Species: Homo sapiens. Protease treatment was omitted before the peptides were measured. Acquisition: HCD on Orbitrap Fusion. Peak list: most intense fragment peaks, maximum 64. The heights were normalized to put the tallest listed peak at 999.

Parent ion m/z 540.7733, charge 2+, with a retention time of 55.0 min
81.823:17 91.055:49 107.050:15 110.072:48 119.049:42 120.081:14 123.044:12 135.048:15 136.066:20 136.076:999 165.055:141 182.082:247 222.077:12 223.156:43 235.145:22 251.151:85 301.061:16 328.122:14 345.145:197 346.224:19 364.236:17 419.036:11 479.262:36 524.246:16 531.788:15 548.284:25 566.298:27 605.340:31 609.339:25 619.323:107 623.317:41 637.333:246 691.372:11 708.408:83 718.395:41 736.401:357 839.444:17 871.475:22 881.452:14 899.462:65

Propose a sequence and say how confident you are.
HLLDSAVYY (almost certain, 99%)

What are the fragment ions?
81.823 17 ?
91.055 49 ?
107.050 15 ?
110.072 48 imm. H
119.049 42 ?
120.081 14 ?
123.044 12 ?
135.048 15 ?
136.066 20 ?
136.076 999 imm. Y
165.055 141 ?
182.082 247 y1
222.077 12 ?
223.156 43 a2
235.145 22 ?
251.151 85 b2
301.061 16 ?
328.122 14 ?
345.145 197 y2
346.224 19 b3-H2O
364.236 17 b3
419.036 11 ?
479.262 36 b4
524.246 16 ?
531.788 15 ?
548.284 25 b5-H2O
566.298 27 b5
605.340 31 ?
609.339 25 a6
619.323 107 b6-H2O
623.317 41 ?
637.333 246 b6
691.372 11 ?
708.408 83 a7
718.395 41 b7-H2O
736.401 357 b7
839.444 17 ?
871.475 22 a8
881.452 14 b8-H2O
899.462 65 b8

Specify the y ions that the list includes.
y1 and y2.